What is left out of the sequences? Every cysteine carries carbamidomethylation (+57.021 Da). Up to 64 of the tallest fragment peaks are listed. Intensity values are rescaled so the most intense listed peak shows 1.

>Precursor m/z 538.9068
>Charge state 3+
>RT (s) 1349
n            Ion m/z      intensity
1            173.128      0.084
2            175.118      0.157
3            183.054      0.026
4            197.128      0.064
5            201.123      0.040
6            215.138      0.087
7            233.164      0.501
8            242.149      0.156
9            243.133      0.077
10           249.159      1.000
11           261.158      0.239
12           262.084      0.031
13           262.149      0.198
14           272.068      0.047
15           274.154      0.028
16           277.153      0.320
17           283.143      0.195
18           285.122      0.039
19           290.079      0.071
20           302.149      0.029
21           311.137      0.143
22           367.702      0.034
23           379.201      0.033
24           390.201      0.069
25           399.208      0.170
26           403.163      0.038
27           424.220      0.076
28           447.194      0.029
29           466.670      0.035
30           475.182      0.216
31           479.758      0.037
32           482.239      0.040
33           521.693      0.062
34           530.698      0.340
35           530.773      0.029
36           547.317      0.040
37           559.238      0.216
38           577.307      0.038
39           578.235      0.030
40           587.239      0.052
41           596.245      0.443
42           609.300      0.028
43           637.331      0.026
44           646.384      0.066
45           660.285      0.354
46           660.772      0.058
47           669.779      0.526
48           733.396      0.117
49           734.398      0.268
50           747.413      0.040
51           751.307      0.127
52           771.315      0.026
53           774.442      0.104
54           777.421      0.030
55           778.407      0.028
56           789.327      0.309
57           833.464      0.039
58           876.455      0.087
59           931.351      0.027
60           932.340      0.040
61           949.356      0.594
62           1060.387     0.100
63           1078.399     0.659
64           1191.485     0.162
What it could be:
- LYFLQ(+0.98)CETCHSR	99%
Mods: deamidation on Q5; Chemical formula: C69H103N19O22S2; Theoretical neutral mass: 1613.6966 Da; Error: +1.2 ppm; Share of listed intensity explained: 81%; From protein: Eukaryotic translation initiation factor 2 subunit 2 (EIF2S2, P20042); Location: 297-308; Species: Homo sapiens; Precursor neutral mass: 1613.699 Da; Stretches of unproven order: none
Fragment annotation: 175.118 [y1], 215.138 [int. LQ(+0.98)-28], 233.164 [int. FL-28], 243.133 [int. LQ(+0.98)], 249.159 [a2], 261.158 [int. FL], 262.084 [int. TC], 262.149 [y2], 277.153 [b2], 283.143 [int. YF-28], 290.079 [int. Q(+0.98)C], 311.137 [int. YF], 390.201 [int. FLQ(+0.98)], 399.208 [y3], 403.163 [int. LQ(+0.98)C], 424.220 [b3], 466.670 [y7-17^2+], 475.182 [y7^2+], 530.698 [y8-18^2+], 559.238 [y4], 587.239 [y9-18^2+], 596.245 [y9^2+], 660.285 [y5], 660.772 [y10-18^2+], 669.779 [y10^2+], 751.307 [y11^2+], 771.315 [y6-18], 789.327 [y6], 931.351 [y7-18], 949.356 [y7], 1060.387 [y8-18], 1078.399 [y8], 1191.485 [y9]

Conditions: Organism of origin: Homo sapiens. Experimental condition: run type: fraction series; strain: Jurkat; material: cell lysate; extract: ubiquitinated peptides (COFRADIC enrichment); method: Q Exactive. The protease used was trypsin. Fragmentation type: HCD.